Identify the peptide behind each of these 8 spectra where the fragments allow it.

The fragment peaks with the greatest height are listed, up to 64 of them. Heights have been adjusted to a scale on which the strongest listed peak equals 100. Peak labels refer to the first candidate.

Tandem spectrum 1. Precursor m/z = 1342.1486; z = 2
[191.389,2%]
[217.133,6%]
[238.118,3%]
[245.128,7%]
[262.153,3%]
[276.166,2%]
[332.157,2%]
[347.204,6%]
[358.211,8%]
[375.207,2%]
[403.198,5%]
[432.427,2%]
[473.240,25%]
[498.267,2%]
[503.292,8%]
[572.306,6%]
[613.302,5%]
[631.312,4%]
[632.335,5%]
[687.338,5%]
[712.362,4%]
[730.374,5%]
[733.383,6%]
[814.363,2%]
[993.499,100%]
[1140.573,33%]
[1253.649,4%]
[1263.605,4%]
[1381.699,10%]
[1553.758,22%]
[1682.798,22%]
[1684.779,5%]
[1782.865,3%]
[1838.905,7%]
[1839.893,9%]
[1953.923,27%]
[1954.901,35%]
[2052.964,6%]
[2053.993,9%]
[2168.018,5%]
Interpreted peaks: 276.166 y2 +TR; 347.204 y3 +A; 503.292 y5 +GV; 632.335 y6 +E; 733.383 y7 +T; 993.499 y9 +PY; 1140.573 y10 +F; 1253.649 y11 +L; 1381.699 y12 +Q; 1553.758 y14 +GD; 1682.798 y15 +E; 1838.905 y17 +GV; 1953.923 y18 +N[+0.9840]; 2052.964 y19 +V; 2168.018 y20 +D; 403.198 b4; 631.312 b6 +LD; 730.374 b7 +V; 238.118 b3-H2O; 498.267 b5-H2O; 613.302 b6-H2O; 712.362 b7-H2O; 217.133 internal-PF-CO; 245.128 internal-PF; 332.157 internal-SPF; 358.211 internal-PFL; 473.240 internal-PFLD; 572.306 internal-PFLDV; 687.338 internal-PFLDVN[+0.9840]
Peptide matches:
#1 ASPFLDVN[+0.9840]GVEGDQLFPYTEGVATR [90%]

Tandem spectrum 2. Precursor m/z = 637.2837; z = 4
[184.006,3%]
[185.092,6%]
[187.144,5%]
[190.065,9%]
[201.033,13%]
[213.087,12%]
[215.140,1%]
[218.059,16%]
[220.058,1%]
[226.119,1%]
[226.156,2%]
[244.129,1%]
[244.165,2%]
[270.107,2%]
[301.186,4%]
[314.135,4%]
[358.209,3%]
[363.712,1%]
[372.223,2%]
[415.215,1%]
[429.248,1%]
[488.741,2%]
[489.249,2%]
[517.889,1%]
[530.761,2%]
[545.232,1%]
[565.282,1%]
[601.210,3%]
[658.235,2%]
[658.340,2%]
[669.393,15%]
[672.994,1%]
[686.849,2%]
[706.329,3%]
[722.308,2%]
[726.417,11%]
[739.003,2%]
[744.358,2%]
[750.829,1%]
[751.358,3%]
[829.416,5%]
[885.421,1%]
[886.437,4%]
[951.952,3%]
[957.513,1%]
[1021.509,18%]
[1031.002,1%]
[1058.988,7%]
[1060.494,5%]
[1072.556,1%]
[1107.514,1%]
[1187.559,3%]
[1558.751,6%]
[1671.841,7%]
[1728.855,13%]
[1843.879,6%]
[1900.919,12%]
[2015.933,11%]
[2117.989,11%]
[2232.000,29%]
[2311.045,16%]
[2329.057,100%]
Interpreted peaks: 244.165 y2 +PK; 301.186 y3 +G; 372.223 y4 +A; 669.393 y7 +PTV; 829.416 y8 +C[+57.0215]; 415.215 y8^2; 957.513 y9 +K; 1072.556 y10 +D; 1187.559 y11 +D; 658.340 y12^2 +K; 744.358 y13^2 +D[+57.0215]; 1558.751 y14 +A; 1671.841 y15 +I; 1728.855 y16 +G; 1843.879 y17 +D; 1900.919 y18 +G; 2015.933 y19 +D; 1058.988 y20^2 +T; 706.329 y20^3; 2232.000 y21 +D; 2329.057 y22 +P; 218.059 b2 +GC[+57.0215]; 226.156 y2-H2O; 1107.514 y21-H2O^2; 2311.045 y22-H2O; 190.065 a2; 185.092 internal-PD-CO; 213.087 internal-PD; 226.119 internal-AGP; 244.129 internal-KD; 314.135 internal-PDT; 601.210 internal-PDTDGD
Peptide matches:
#1 GC[+57.0215]PDTDGDGIAD[+57.0215]KDDKC[+57.0215]PTVAGPK [35%]
#2 GC[+57.0215]PDTDGDGIADK[+57.0215]DDKC[+57.0215]PTVAGPK [15%]
#3 GC[+57.0215]PDTDGDGIADKDD[+57.0215]KC[+57.0215]PTVAGPK [15%]
#4 GC[+57.0215]PDTDGDGIADKD[+57.0215]DKC[+57.0215]PTVAGPK [5%]
#5 something unlisted [30%]
Too few site-determining ions to place the modification firmly.

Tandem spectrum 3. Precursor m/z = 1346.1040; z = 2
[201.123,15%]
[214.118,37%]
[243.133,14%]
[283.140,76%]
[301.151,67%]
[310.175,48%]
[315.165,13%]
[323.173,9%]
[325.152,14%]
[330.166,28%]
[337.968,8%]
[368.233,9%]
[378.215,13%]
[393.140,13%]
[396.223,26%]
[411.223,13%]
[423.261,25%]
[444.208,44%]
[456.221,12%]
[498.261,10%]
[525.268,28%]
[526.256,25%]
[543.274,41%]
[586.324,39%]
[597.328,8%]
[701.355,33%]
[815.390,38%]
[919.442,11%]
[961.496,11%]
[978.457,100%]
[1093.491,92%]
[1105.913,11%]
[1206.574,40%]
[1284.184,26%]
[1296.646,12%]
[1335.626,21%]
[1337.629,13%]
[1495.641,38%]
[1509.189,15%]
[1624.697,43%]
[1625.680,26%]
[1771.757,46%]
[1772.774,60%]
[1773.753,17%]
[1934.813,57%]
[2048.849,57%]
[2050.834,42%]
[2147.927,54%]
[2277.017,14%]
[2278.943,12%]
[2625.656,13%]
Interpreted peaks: 310.175 y2 +YK; 423.261 y3 +L; 586.324 y4 +Y; 701.355 y5 +D; 815.390 y6 +N; 978.457 y7 +Y; 1093.491 y8 +D; 1206.574 y9 +L; 1335.626 y10 +E; 1495.641 y11 +C[+57.0215]; 1624.697 y12 +E; 1771.757 y13 +F; 1934.813 y14 +Y; 2048.849 y15 +N; 2147.927 y16 +V; 214.118 b2 +VN; 301.151 b3 +S; 543.274 b5 +IE; 919.442 b8 +VNY; 283.140 b3-H2O; 396.223 b4-H2O; 525.268 b5-H2O; 526.256 b5-NH3; 201.123 internal-SI; 243.133 internal-IE; 315.165 internal-NSI; 330.166 internal-SIE; 393.140 internal-DYN; 444.208 internal-NSIE; 1772.774 y13 isotope
Peptide matches:
#1 VNSIEVNYFEC[+57.0215]ELDYNDYLYK picked at isotope +1 [99%]

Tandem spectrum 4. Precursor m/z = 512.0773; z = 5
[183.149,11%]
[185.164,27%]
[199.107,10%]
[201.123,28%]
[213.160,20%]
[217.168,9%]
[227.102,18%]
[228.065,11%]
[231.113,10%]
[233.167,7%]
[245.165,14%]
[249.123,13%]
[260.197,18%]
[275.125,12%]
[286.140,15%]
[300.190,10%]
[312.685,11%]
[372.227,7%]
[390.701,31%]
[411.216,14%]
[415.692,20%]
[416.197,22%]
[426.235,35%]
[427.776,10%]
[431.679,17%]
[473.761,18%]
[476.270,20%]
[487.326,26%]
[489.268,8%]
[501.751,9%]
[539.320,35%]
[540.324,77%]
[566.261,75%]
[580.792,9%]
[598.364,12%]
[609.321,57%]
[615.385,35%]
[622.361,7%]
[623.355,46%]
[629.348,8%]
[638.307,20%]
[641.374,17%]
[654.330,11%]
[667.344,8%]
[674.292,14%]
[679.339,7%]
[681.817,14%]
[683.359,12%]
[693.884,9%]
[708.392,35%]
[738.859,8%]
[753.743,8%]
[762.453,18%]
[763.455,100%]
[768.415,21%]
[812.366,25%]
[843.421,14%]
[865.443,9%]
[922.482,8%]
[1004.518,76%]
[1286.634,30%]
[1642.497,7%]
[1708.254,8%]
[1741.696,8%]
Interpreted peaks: 476.270 y4; 865.443 y8; 501.751 y9^2 +H; 580.792 y11^2 +GT; 638.307 y12^2 +N[+0.9840]; 681.817 y13^2 +S; 843.421 y16^2 +PLL; 201.123 b2 +TV; 300.190 b3 +V
Peptide matches:
#1 TVVLAIHHPLLSN[+0.9840]GTHGGQFSLEK [85%]
#2 something unlisted [15%]

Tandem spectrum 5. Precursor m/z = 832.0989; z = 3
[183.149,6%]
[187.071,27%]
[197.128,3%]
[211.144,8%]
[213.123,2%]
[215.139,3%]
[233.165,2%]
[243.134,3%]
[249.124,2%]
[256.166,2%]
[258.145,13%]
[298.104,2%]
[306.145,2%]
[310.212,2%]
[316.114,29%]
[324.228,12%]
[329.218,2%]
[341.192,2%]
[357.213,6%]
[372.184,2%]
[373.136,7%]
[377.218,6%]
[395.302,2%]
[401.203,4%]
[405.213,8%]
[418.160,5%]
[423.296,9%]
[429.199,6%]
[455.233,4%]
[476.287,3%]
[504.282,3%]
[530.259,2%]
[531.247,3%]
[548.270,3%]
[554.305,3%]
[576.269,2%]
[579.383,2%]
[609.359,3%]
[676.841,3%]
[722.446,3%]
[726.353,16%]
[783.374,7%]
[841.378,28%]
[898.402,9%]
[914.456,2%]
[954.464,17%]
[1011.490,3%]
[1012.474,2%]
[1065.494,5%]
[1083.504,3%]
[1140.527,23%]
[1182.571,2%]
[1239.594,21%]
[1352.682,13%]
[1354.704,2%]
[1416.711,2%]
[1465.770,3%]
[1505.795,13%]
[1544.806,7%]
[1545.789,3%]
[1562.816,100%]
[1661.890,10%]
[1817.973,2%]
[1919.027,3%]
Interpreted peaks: 341.192 y3 +GHK; 455.233 y4 +N; 554.305 y5 +V; 726.353 y6 +D[+57.0215]; 783.374 y7 +G; 898.402 y8 +D; 1011.490 y9 +L; 1140.527 y10 +E; 1239.594 y11 +V; 1352.682 y12 +L; 676.841 y12^2; 1465.770 y13 +I; 1562.816 y14 +P; 1661.890 y15 +V; 1817.973 y17 +GV; 1919.027 y18 +T; 187.071 b2 +GE; 316.114 b3 +E; 429.199 b4 +L; 576.269 b5 +F; 1544.806 y14-H2O; 1545.789 y14-NH3; 298.104 b3-H2O; 914.456 b9-H2O; 401.203 a4; 548.270 a5; 183.149 internal-PI-CO; 197.128 internal-VP; 211.144 internal-PI; 215.139 internal-EL-CO; 243.134 internal-EL; 249.124 internal-FT; 256.166 internal-GVV; 258.145 internal-TGV; 306.145 internal-FTG; 310.212 internal-VPI; 324.228 internal-PIL; 357.213 internal-TGVV; 405.213 internal-FTGV; 423.296 internal-VPIL
Peptide matches:
#1 GEELFTGVVPILVELDGD[+57.0215]VNGHK [30%]
#2 GEELFTGVVPILVE[+57.0215]LDGDVNGHK [30%]
#3 GEELFTGVVPILVELD[+57.0215]GDVNGHK [10%]
#4 something unlisted [30%]
Too few site-determining ions to place the modification firmly.

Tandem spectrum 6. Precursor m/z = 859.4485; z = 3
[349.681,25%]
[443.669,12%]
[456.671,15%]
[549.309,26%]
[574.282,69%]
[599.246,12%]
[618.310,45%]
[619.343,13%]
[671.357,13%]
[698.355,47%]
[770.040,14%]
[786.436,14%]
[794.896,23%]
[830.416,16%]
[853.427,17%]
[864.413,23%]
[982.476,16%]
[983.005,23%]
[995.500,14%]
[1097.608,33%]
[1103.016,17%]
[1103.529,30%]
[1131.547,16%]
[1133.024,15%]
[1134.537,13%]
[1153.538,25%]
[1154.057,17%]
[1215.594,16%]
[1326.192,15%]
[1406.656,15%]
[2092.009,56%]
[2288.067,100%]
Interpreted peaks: 574.282 y5; 786.436 y7 +LV; 1097.608 y10 +PTI; 549.309 y10^2; 794.896 y14^2; 1215.594 b22^2; 830.416 b15-H2O^2; 853.427 precursor-H2O^3
Peptide matches:
#1 LAYTSLKNPDFN[+0.9840]NPTILVPESNK [25%]
#2 LAYTSLKNPDFNN[+0.9840]PTILVPESNK [20%]
#3 LAYTSLKN[+0.9840]PDFNNPTILVPESNK [10%]
#4 something unlisted [45%]

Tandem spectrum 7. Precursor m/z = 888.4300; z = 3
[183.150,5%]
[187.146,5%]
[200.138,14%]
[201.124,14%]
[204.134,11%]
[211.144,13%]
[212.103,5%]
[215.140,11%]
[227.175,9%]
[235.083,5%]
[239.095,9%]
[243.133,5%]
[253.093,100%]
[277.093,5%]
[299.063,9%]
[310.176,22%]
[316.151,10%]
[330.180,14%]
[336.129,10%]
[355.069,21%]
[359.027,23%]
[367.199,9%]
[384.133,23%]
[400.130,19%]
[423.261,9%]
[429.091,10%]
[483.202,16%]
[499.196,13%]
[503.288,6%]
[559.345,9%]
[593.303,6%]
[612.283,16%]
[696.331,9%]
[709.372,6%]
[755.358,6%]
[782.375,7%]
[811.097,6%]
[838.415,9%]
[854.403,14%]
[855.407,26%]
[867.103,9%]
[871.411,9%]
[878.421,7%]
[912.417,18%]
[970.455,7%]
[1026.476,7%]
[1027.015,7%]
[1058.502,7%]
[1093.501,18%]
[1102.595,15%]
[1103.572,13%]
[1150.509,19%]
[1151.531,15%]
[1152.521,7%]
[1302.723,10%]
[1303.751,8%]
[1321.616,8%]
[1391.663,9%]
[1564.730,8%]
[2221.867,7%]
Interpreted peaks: 310.176 y2 +YK; 423.261 y3 +L; 855.407 y6 +MD[+57.0215]E; 912.417 y7 +G; 1150.509 y9 +TH; 1391.663 y12 +AGI; 696.331 y12^2; 782.375 y14^2 +TA; 253.093 b2 +DH; 400.130 b3 +M[+15.9949]; 499.196 b4 +V; 612.283 b5 +L; 854.403 b7 +LE; 970.455 b18^2; 235.083 b2-H2O; 336.129 b3-CH4SO; 867.103 precursor-CH4SO^3; 503.288 internal-LLEF
Peptide matches:
#1 DHM[+15.9949]VLLEFVTAAGITHGMD[+57.0215]ELYK [25%]
#2 DHM[+15.9949]VLLEFVTAAGITHGMDE[+57.0215]LYK [25%]
#3 DHM[+15.9949]VLLEFVTAAGITHGM[+57.0215]DELYK [20%]
#4 something unlisted [30%]
Too few site-determining ions to place the modification firmly.

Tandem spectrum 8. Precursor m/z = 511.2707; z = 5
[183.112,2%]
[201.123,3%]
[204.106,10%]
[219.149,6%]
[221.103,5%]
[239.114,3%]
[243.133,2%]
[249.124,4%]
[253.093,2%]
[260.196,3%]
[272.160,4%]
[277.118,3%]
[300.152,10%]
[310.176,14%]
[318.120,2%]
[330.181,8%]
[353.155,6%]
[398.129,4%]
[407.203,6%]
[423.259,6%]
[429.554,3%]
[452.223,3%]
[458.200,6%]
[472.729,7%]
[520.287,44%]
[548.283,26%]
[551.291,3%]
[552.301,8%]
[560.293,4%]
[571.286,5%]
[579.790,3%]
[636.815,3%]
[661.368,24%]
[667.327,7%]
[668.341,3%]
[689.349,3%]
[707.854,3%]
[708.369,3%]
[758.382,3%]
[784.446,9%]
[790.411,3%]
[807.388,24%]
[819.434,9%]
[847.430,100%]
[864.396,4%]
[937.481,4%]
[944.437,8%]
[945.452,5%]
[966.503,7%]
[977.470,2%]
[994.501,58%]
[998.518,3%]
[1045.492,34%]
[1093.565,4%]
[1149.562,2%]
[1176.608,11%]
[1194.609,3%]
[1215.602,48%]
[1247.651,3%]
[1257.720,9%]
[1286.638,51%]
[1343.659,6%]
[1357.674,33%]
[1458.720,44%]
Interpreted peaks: nothing assigned
Peptide matches: no peptide assigned

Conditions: Material from Flavobacterium johnsoniae was analysed. Protein digestion was performed with trypsin. The mass spectrometer was Q Exactive Plus. Peaks come from MaxQuant's processed lists, in which most multiply charged fragments are given as 1+.